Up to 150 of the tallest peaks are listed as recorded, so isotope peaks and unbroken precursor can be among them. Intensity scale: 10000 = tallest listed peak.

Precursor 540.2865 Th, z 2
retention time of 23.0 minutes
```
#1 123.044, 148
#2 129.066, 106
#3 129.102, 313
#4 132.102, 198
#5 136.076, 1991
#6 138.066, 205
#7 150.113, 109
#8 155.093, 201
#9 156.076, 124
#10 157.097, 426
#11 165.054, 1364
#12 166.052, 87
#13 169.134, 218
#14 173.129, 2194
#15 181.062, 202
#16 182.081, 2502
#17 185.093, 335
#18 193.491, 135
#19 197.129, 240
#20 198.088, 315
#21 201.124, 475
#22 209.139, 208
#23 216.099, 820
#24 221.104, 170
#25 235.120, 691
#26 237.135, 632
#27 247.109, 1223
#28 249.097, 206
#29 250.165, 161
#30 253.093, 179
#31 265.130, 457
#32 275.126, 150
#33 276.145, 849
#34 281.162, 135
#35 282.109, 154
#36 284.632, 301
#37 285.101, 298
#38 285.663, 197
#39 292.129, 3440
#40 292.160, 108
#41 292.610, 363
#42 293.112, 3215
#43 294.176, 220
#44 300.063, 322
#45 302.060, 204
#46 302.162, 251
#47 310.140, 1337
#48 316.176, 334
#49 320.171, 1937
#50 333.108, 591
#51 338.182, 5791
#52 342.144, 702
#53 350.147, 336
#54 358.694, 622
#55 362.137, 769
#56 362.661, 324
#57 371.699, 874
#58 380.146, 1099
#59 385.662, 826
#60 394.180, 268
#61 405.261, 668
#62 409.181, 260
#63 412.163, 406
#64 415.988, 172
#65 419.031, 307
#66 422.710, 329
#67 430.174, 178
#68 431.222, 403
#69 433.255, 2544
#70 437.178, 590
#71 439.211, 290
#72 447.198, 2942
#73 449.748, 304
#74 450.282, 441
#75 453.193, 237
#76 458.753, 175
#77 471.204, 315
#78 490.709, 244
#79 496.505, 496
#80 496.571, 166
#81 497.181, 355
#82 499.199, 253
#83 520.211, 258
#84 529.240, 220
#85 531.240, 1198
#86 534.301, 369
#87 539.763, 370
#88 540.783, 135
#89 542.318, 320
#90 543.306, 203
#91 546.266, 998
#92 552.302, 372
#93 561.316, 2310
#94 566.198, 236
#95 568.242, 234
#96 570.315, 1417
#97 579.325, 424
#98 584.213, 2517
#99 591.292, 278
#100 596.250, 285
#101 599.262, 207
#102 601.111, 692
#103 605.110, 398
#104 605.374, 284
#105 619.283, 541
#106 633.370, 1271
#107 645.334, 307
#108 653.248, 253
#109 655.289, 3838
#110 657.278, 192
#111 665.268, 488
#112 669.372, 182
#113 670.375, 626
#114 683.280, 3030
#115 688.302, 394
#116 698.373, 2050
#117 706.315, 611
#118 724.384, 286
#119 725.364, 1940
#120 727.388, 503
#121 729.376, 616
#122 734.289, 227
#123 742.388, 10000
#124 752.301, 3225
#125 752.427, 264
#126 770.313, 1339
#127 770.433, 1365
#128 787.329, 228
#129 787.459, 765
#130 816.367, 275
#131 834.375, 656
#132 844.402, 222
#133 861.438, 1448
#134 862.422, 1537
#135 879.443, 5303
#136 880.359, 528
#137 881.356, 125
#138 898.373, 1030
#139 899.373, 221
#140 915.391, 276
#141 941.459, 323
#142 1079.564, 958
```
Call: TVHPVVHQY
Est. probability: 0.99
Elemental formula: C50H74N14O13 | Monoisotopic mass: 1078.5560 Da | Precursor mass error: +2.3 ppm | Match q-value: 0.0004 | Source protein: Probable helicase with zinc finger domain (HELZ, P42694) | Location: 736-744 | Protein's organism: Homo sapiens | Order taken from the database: T1-V2
Fragment ions:
immonium Y 136.076
internal PV-CO 169.134
a2 173.129
y1 182.081
internal PV 197.129
b2 201.124
internal VH-CO 209.139
internal HP 235.120
internal VH 237.135
y2-H2O 292.129
y2-NH3 293.112
y2 310.140
b3-H2O 320.171
b3 338.182
y6++ 371.699
y3-NH3 430.174
internal VHPV 433.255
y3 447.198
b8++ 449.748
y4-NH3 529.240
b5 534.301
y4 546.266
internal PVVHQ 561.316
a6 605.374
b6 633.370
y5 645.334
y6-NH3 725.364
y6 742.388
b7-H2O 752.427
b7 770.433
y7-NH3 862.422
y7 879.443
p 1079.564
Further peaks fit a co-eluting peptide: SPDHM(+15.99)VSQY (2+), giving b2 185.093, b4 437.178, b5 584.213, b6 683.280, b7 770.313, b8 898.373

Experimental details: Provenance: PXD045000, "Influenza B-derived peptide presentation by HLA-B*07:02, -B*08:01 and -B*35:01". Organism of origin: Homo sapiens. Sample details: strain: C1R.B*35:01; material: B-lymphoblastoid cells; genotype: transfected with HLA-B*35:01; treatment: uninfected; extract: HLA class I peptides immunopurified with W6/32 antibody; fraction: pool 9. Keep in mind that nobody digested this sample with a protease before measuring it. Which instrument? Q Exactive.